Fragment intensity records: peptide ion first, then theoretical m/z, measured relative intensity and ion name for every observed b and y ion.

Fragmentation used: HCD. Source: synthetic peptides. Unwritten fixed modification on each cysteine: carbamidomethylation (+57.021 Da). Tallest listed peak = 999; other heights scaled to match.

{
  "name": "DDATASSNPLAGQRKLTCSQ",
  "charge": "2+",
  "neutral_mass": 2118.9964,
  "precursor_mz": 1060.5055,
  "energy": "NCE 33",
  "peaks": [[1358.72, 999, "y12"], [1077.55, 803, "y9"], [302.10, 685, "b3"], [1148.58, 646, "y10"], [403.15, 607, "b4"], [679.86, 588, "y12++"], [231.06, 490, "b2"], [945.48, 294, "y18++"], [474.18, 255, "b5"], [823.92, 255, "y15++"], [892.47, 255, "y7"], [234.11, 215, "y2"], [147.08, 196, "y1"], [561.22, 196, "b6"], [736.89, 196, "y13++"], [859.44, 196, "y16++"], [1002.99, 196, "y19++"], [394.14, 176, "y3"], [780.40, 176, "y14++"], [736.37, 157, "y6"], [813.42, 157, "b16++"], [1261.67, 157, "y11"], [495.19, 137, "y4"], [1020.53, 137, "y8"], [909.96, 118, "y17++"], [1472.76, 118, "y13"], [863.94, 78, "b17++"], [1559.80, 78, "y14"], [1043.46, 59, "b11"], [574.80, 39, "y10++"], [608.27, 39, "y5"], [762.29, 39, "b8"], [972.43, 39, "b10"]]
}

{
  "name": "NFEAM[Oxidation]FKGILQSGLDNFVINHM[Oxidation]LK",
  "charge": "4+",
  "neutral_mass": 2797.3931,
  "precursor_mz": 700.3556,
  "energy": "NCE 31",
  "peaks": [[771.42, 999, "y6"], [262.12, 774, "b2"], [870.49, 749, "y7"], [658.33, 599, "y5"], [752.38, 599, "y13++"], [544.29, 350, "y4"], [803.42, 350, "y21+++"], [391.16, 325, "b3"], [147.11, 300, "y1"], [260.20, 250, "y2"], [623.82, 250, "y10++"], [958.01, 250, "y17++"], [1017.55, 250, "y8"], [407.23, 225, "y3"], [566.30, 225, "y9++"], [691.84, 225, "b12++"], [708.87, 200, "y12++"], [846.43, 200, "y22+++"], [1131.60, 200, "y9"], [386.21, 175, "y6++"], [872.96, 175, "y15++"], [1246.62, 175, "y10"], [435.75, 150, "y7++"], [509.28, 150, "y8++"], [779.74, 150, "y20+++"], [929.50, 100, "y16++"], [1167.59, 100, "b10"], [329.67, 75, "y5++"], [680.36, 75, "y11++"], [1416.73, 75, "y12"]]
}

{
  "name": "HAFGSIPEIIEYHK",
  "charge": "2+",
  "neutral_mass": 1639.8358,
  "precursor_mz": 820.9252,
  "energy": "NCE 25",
  "peaks": [[209.10, 999, "b2"], [1028.54, 689, "y8"], [1432.75, 689, "y12"], [613.31, 390, "b6"], [1285.68, 230, "y11"], [356.17, 160, "b3"], [747.87, 160, "b13++"], [1141.63, 160, "y9"], [284.17, 130, "y2"], [447.24, 130, "y3"], [752.40, 130, "y13++"], [1357.68, 130, "b12"], [1503.78, 120, "y13"], [500.23, 110, "b5"], [576.28, 110, "y4"], [1194.62, 80, "b11"], [1228.66, 60, "y10"], [413.19, 50, "b4"], [952.49, 50, "b9"], [147.11, 40, "y1"], [689.36, 40, "y5"], [476.75, 20, "b9++"], [802.45, 20, "y6"], [839.40, 20, "b8"]]
}

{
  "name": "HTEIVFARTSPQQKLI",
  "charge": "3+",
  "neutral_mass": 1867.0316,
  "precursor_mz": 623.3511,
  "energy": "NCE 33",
  "peaks": [[239.11, 999, "b2"], [684.36, 934, "b12++"], [748.39, 793, "b13++"], [571.80, 706, "b10++"], [580.31, 402, "b5"], [245.19, 380, "y2"], [481.24, 369, "b4"], [373.28, 228, "y3"], [812.43, 217, "b14++"], [368.16, 206, "b3"], [132.10, 109, "y1"], [620.33, 109, "b11++"], [865.99, 98, "y15++"], [815.47, 87, "y14++"], [477.76, 76, "b8++"], [1142.60, 65, "b10"], [528.29, 54, "b9++"], [727.38, 54, "b6"], [798.41, 54, "b7"], [1367.71, 54, "b12"], [1288.74, 43, "y11"], [290.66, 33, "b5++"], [501.34, 33, "y4"], [694.41, 33, "y12++"], [868.98, 33, "b15++"], [1387.81, 33, "y12"], [644.87, 22, "y11++"]]
}